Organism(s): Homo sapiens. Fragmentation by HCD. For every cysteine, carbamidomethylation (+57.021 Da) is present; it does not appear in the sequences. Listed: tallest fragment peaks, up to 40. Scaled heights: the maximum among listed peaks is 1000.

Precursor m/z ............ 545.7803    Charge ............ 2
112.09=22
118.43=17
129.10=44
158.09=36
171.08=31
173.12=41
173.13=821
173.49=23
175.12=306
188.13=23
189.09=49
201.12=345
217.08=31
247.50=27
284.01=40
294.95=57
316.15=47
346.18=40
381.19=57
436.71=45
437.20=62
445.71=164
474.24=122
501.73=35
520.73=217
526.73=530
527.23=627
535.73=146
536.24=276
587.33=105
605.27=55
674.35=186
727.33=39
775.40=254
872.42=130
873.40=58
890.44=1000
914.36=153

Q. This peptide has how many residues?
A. The peptide is 10 residues long.

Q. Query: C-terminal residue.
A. The residue is arginine (R).

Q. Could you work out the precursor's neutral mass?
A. Evaluating 2 × (m/z − 1.00728) gives 1089.546 Da.

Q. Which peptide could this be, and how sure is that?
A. TVDTSLQNGR, probability 99%

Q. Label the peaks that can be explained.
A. 890.44 y8, 173.13 a2, 201.12 b2, 175.12 y1, 775.40 y7, 674.35 y6, 872.42 y8-18, 474.24 y4, 587.33 y5, 437.20 y8-17^2, 873.40 y8-17, 189.09 internal TS, 316.15 b3, 436.71 y8-18^2, 346.18 y3, 158.09 y1-17, 171.08 internal TS-18, 217.08 internal DT, 112.09 R-17 immonium

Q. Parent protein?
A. Eukaryotic translation initiation factor 3 subunit F (EIF3F, O00303), residues 201 to 210.

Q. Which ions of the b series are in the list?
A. b2 and b3.

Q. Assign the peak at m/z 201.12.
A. That peak, m/z 201.12, is b2: the first 2 residues (TV), charge 1+.